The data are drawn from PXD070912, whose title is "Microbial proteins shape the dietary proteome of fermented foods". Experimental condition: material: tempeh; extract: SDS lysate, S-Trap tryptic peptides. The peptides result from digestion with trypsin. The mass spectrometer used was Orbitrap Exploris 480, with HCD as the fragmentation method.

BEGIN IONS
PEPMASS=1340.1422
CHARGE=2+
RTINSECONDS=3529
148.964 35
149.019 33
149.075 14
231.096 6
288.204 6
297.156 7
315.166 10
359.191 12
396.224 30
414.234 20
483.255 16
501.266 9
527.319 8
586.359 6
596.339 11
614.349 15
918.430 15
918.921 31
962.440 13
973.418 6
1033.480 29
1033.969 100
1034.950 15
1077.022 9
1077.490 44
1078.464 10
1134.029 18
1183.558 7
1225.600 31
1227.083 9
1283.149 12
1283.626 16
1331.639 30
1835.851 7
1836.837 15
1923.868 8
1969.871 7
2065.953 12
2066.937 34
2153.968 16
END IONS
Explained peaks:
y2 231.096
y3 359.191
y17^2+ 1033.480
b4 315.166
b5 414.234
b6 527.319
b7 614.349
b4-18 297.156
b5-18 396.224
b7-18 596.339
a7 586.359
p-17^2+ 1331.639
Candidate peptides: {"GGLSVISPPTEEQQQRPEEEEKPD": "90%"}
PTMs: none; Molecular formula: C112H179N31O45; Monoisotopic mass: 2678.2671 Da; Precursor error: +1.0 ppm; Cleavages seen: 6 of 23; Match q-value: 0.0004; Measured neutral mass: 2678.270 Da; Termini: one end was not made by the enzyme